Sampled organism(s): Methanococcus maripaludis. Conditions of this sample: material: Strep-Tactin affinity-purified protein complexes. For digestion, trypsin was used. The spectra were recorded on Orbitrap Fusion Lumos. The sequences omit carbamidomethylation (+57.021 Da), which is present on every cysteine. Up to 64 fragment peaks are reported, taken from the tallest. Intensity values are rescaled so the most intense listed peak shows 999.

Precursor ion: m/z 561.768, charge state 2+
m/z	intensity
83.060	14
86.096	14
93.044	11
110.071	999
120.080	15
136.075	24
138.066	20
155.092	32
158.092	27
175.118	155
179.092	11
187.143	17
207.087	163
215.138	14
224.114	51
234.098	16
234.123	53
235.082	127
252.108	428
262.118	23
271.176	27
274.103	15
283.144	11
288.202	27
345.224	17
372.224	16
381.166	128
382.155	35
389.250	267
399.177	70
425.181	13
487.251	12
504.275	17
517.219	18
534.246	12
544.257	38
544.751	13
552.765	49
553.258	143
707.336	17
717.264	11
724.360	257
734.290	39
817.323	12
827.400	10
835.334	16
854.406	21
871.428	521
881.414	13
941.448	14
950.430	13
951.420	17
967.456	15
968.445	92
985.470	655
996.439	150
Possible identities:
- HNFYGDTLR (prob. 0.99)
Modified residues: none
Formula: C50H71N15O15
Calculated monoisotopic mass: 1121.5254 Da
Matched intensity: 88%
Bond coverage: 7 of 8
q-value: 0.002
Order not shown by the fragments: Y4-G5
Fragment matches: 175.118 [y(1)], 288.202 [y(2)], 389.250 [y(3)], 504.275 [y(4)], 724.360 [y(6)], 871.428 [y(7)], 985.470 [y(8)], 252.108 [b(2)], 399.177 [b(3)], 734.290 [b(6)], 835.334 [b(7)], 158.092 [y(1)-NH3], 271.176 [y(2)-NH3], 372.224 [y(3)-NH3], 487.251 [y(4)-NH3], 707.336 [y(6)-NH3], 854.406 [y(7)-NH3], 967.456 [y(8)-H2O], 968.445 [y(8)-NH3], 234.098 [b(2)-H2O], 235.082 [b(2)-NH3], 381.166 [b(3)-H2O], 717.264 [b(6)-NH3], 817.323 [b(7)-H2O], 224.114 [a(2)], 552.765 [prec-H2O++], 553.258 [prec-NH3++], 187.143 [internal TL-CO], 215.138 [internal TL], 234.123 [internal NF-CO], 262.118 [internal NF], 274.103 [internal GDT], 425.181 [internal NFY], 86.096 [Imm-L/I], 110.071 [Imm-H], 120.080 [Imm-F], 136.075 [Imm-Y]